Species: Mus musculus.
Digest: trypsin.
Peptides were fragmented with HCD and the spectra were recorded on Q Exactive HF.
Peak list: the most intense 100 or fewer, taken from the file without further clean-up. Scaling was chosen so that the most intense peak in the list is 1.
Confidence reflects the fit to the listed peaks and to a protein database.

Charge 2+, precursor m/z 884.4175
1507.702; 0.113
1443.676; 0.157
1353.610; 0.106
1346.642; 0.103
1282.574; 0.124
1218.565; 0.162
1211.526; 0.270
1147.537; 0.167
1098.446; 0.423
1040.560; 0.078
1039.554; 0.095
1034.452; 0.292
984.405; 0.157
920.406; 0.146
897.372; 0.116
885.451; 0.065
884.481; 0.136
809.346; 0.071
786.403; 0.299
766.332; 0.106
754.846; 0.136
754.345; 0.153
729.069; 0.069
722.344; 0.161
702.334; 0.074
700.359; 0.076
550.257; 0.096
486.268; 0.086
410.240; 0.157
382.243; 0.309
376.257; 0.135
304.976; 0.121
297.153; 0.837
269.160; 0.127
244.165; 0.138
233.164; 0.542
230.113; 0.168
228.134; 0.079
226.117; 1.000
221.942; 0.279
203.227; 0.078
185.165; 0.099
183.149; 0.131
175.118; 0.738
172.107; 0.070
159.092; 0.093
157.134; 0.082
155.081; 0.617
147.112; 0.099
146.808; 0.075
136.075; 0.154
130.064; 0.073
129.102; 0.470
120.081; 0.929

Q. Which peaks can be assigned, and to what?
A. 175.12 is y1; 550.26 is y4; 766.33 is y6; 897.37 is y7; 984.41 is y8; 1098.45 is y9; 1211.53 is y10; 1282.57 is y11; 1353.61 is y12; 1507.70 is y14; 754.35 is y14++; 486.27 is b5; 1218.57 is b12; 702.33 is y6-CH4SO; 920.41 is y8-CH4SO; 1034.45 is y9-CH4SO; 1147.54 is y10-CH4SO; 1443.68 is y14-CH4SO; 722.34 is y14-CH4SO++; 233.16 is a2; 226.12 is internal PGA; 297.15 is internal PGAA; 120.08 is imm. F; 754.85 is y14++ 13C

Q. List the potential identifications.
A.
1) FIPGAALNSMTDM[Oxidation]LDR (confident)

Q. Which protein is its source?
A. Isoleucine--tRNA ligase, mitochondrial (Iars2, Q8BIJ6), residues 501 to 516.

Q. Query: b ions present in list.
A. b5 and b12.